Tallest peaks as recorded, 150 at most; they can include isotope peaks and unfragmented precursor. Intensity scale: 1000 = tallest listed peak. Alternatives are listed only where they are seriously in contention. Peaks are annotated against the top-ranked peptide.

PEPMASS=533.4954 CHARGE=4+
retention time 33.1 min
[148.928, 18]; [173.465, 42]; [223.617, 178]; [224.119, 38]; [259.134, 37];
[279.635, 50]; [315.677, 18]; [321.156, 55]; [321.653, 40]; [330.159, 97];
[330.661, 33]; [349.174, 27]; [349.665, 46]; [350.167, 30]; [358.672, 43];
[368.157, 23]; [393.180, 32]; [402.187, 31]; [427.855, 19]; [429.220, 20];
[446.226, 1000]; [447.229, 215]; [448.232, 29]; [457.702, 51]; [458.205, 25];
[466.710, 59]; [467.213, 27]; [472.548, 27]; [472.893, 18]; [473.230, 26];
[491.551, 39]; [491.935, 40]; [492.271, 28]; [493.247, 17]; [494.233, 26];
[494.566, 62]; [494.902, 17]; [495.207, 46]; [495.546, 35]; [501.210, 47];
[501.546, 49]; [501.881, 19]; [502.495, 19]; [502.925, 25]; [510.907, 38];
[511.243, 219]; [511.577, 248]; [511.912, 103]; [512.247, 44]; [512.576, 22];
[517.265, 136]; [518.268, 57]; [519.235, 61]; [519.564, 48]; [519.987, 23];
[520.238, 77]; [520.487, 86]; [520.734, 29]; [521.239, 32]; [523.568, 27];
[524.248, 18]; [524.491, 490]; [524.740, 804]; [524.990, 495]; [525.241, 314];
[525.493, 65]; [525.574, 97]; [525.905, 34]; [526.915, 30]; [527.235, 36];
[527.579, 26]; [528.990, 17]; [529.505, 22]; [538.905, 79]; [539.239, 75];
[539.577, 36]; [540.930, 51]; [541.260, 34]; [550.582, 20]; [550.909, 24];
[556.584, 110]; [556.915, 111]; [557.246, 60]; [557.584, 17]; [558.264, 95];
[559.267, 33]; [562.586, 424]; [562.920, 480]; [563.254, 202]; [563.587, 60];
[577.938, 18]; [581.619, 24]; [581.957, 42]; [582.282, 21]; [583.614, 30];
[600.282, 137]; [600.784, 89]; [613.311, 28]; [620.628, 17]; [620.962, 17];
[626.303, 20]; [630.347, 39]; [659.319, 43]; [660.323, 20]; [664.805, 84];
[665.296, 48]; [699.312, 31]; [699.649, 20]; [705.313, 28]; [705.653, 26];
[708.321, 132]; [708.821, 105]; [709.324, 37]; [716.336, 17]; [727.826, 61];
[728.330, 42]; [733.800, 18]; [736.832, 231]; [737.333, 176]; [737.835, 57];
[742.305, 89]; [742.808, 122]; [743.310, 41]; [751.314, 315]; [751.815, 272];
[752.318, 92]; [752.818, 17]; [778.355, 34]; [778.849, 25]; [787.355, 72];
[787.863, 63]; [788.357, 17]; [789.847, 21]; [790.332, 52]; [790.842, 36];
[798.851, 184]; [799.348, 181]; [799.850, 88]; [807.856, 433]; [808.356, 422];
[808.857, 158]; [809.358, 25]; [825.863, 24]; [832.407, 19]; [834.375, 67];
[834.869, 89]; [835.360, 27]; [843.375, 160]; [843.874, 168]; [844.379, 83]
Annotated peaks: y4++ 223.617; y4++ M+1 224.119; y5++ 259.134; b5++ 279.635; y6++ 315.677; b6-H2O++ 321.156; b6++ 330.159; b6++ M+1 330.661; y3+ 349.174; b7-H2O++ 349.665; b7-H2O++ M+1 350.167; b7++ 358.672; int(ETH) 368.157; b8-H2O++ 393.180; b8++ 402.187; b4+ 429.220; y4+ 446.226; y4+ M+1 447.229; y4+ M+2 448.232; b9-H2O++ 457.702; b9-H2O++ M+1 458.205; b9++ 466.710; b9++ M+1 467.213; y13+++ 472.548; y14+++ 491.551; b14+++ 501.210; b14+++ M+1 501.546; b14+++ M+2 501.881; y5+ 517.265; y5+ M+1 518.268; precursor-H2O++++ 528.990; b15+++ 538.905; b15+++ M+1 539.239; b15+++ M+2 539.577; b5+ 558.264; b5+ M+1 559.267; b16+++ 562.586; b16+++ M+1 562.920; b16+++ M+2 563.254; b16+++ M+3 563.587; y11++ 600.282; y11++ M+1 600.784; y6+ 630.347; b6+ 659.319; b6+ M+1 660.323; y12++ 664.805; b7-NH3+ 699.312; y13++ 708.321; y13++ M+1 708.821; y13++ M+2 709.324; b7+ 716.336; y14-H2O++ 727.826; y14-H2O++ M+1 728.330; y14++ 736.832; y14++ M+1 737.333; y14++ M+2 737.835; b14-H2O++ 742.305; b14-NH3++ 742.808; b14-NH3++ M+1 743.310; b14++ 751.314; b14++ M+1 751.815; b14++ M+2 752.318; b14++ M+3 752.818; y15-H2O++ 778.355; y15++ 787.355; y15++ M+1 787.863; y15++ M+2 788.357; b15-H2O++ 798.851; b15-H2O++ M+1 799.348; b15-H2O++ M+2 799.850; b15++ 807.856; b15++ M+1 808.356; b15++ M+2 808.857; b15++ M+3 809.358; y8+ 832.407; b16-H2O++ 834.375; b16-NH3++ 834.869; b16++ 843.375; b16++ M+1 843.874; b16++ M+2 844.379
Shortlist:
1. QRGSETGSETHESDLAPSDK: 99%
Elemental formula: C84H135N27O38; Calculated monoisotopic mass: 2129.9461 Da; Mass error: +3.0 ppm; Share of listed intensity explained: 63%; Bonds covered: 11 of 19; Order not shown by the fragments: Q1-S4, T10-E12, S13-D14, S18-K20

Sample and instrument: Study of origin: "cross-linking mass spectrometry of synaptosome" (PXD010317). Sample organism: Mus musculus. Sample details: run type: fraction series; strain: C57BL/6; material: cerebellum; extract: synaptosome fraction; treatment: DSSO cross-linking; fraction: SCX fraction 19. Cleaved with trypsin. Precursors were fragmented using CID; instrument: LTQ Orbitrap Elite.